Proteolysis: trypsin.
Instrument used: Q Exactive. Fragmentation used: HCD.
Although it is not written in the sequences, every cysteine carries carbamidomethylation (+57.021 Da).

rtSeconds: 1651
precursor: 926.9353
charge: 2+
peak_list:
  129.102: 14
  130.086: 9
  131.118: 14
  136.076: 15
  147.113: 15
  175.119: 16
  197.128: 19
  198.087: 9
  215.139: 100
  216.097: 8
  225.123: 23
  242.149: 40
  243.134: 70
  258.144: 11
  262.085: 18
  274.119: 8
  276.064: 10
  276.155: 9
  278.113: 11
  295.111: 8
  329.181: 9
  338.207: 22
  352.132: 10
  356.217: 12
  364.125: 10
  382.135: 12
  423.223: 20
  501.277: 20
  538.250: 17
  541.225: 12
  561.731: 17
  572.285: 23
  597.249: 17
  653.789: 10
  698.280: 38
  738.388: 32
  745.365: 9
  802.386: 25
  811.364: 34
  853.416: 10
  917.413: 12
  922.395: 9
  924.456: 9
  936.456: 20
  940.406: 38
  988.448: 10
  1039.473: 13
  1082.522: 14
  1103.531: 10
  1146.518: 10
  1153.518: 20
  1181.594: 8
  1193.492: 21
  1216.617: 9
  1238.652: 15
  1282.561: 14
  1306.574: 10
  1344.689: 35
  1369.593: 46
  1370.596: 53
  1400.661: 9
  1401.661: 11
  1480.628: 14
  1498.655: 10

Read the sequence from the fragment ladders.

Since the precursor at m/z 926.9353 has charge 2+, its neutral mass is 1851.856 Da.

y-ion series, C-terminus onward, starting at 19.018 (water plus a proton):
y1 147.113: +128.095 = K
y2 276.155: +129.042 = E
y3 423.223: +147.068 = F
y4 538.250: +115.027 = D
y5 698.280: +160.030 = C(+57.02)
y6 811.364: +113.084 = L/I
y7 940.406: +129.042 = E
y8 1039.473: +99.067 = V
y9 1153.518: +114.045 = N
y10 1282.561: +129.043 = E
y11 1369.593: +87.032 = S
Last y ion to MH+: 483.27 = a gap of unknown composition

b series from the N-terminal end, starting value H+ (1.007):
b2 243.134: +242.127 = a gap consistent with E + L/I, or K + N
b3 356.217: +113.083 = L/I

Given the precursor mass, the b ion at 356.217 and the y ion at 1369.593 break bonds that are 128.06 apart: Q

Combined: <242.127>LQSENVELCDFEK. These steps give only the mass of each gap. Any L could be I.

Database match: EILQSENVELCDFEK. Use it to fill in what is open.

242.127: EI, 242.127 by calculation
Calculated mass 1851.856 Da; observed 1851.856 Da.

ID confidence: high, 99%
Fragment annotation: {"129.102": "y1-H2O", "130.086": "y1-NH3", "147.113": "y1", "198.087": "QS-H2O internal", "215.139": "a2", "216.097": "QS internal", "225.123": "b2-H2O", "242.149": "LQ internal", "243.134": "b2", "258.144": "y2-H2O", "276.064": "CD internal", "276.155": "y2", "329.181": "LQS internal", "338.207": "b3-H2O", "356.217": "b3", "423.223": "y3", "538.250": "y4", "698.280": "y5", "811.364": "y6", "922.395": "y7-H2O", "940.406": "y7", "1039.473": "y8", "1153.518": "y9", "1282.561": "y10", "1369.593": "y11", "1370.596": "y11 M+1", "1480.628": "y12-NH3"}